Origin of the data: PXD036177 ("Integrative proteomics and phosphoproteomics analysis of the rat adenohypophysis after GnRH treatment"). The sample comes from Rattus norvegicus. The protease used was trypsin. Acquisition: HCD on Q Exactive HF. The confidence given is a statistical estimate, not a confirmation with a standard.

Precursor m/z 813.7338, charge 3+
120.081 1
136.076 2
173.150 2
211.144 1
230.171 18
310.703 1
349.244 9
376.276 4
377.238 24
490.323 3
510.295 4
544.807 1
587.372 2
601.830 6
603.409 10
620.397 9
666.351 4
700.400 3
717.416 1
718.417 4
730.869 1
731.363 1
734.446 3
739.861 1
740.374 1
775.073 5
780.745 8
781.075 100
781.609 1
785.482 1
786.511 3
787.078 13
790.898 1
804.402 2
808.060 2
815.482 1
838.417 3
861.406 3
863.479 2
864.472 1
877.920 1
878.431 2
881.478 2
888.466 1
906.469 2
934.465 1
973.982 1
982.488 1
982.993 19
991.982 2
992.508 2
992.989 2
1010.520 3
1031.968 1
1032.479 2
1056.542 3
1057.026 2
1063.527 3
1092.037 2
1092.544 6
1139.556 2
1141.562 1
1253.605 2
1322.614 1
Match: (+229.16)-FPLMYEENS(+79.97)RENPFK(+229.16), 99%
Elemental formula: C102[13C]8H166N23[15N]2O33PS; Intensity explained: 74%; Measured neutral mass: 2438.180 Da; Order taken from the database: P2-L3, P13-F14
Assignments:
120.081 1 imm F
136.076 2 imm Y
173.150 2 unknown
211.144 1 int. PL
230.171 18 tag ion
310.703 1 y3++
349.244 9 a1
376.276 4 y1
377.238 24 b1
490.323 3 unknown
510.295 4 y6++
544.807 1 y7-H3PO4++
587.372 2 b3
601.830 6 y8-H3PO4++
603.409 10 unknown
620.397 9 y3
666.351 4 y9-H3PO4++
700.400 3 b4-H2O
717.416 1 y4-NH3
718.417 4 b4
730.869 1 y10-H3PO4++
731.363 1 unknown
734.446 3 y4
739.861 1 b10-H3PO4++
740.374 1 unknown
775.073 5 unknown
780.745 8 unknown
781.075 100 p-H3PO4+++
781.609 1 unknown
785.482 1 unknown
786.511 3 unknown
787.078 13 unknown
790.898 1 unknown
804.402 2 b11-H3PO4++
808.060 2 p-NH3+++
815.482 1 unknown
838.417 3 unknown
861.406 3 unknown
863.479 2 y5
864.472 1 unknown
877.920 1 y12-H3PO4++
878.431 2 unknown
881.478 2 b5
888.466 1 unknown
906.469 2 unknown
934.465 1 y13-H3PO4++
973.982 1 unknown
982.488 1 unknown
982.993 19 y14-H3PO4++
991.982 2 unknown
992.508 2 b6-H2O
992.989 2 unknown
1010.520 3 b6
1031.968 1 y14++
1032.479 2 b14++
1056.542 3 unknown
1057.026 2 unknown
1063.527 3 unknown
1092.037 2 unknown
1092.544 6 unknown
1139.556 2 b7
1141.562 1 unknown
1253.605 2 b8
1322.614 1 b9-H3PO4